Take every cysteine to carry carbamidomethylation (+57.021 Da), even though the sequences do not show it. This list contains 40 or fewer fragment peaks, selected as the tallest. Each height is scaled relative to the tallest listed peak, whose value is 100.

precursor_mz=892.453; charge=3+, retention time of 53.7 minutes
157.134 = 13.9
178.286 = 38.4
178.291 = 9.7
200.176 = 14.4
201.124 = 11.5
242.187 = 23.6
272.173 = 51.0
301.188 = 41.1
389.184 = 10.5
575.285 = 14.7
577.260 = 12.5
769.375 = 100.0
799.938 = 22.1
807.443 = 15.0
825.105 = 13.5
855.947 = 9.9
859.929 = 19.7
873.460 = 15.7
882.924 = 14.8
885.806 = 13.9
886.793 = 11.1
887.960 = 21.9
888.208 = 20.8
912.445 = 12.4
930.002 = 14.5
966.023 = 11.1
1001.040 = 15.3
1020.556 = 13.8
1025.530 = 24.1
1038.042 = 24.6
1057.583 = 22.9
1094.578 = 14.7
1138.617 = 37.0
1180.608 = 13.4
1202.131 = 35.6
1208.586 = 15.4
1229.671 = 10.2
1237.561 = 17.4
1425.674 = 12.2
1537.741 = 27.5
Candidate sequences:
1. IVDAQGNDVLIPGTDM[Oxidation]PAQYFLPGK (60%)
Measured neutral mass: 2674.337 Da
Annotated peaks: y3 301.19, y14²⁺ 769.38, y16-H2O²⁺ 873.46, b9 912.45, y9 1020.56, b10 1025.53, b11 1138.62, y14 1537.74

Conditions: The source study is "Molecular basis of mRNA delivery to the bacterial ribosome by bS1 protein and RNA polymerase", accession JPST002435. The sample comes from Escherichia coli. Recorded for this sample: fraction: peptide SEC fraction 6. Cleavage enzyme: trypsin. Instrument: Orbitrap Fusion Lumos, HCD.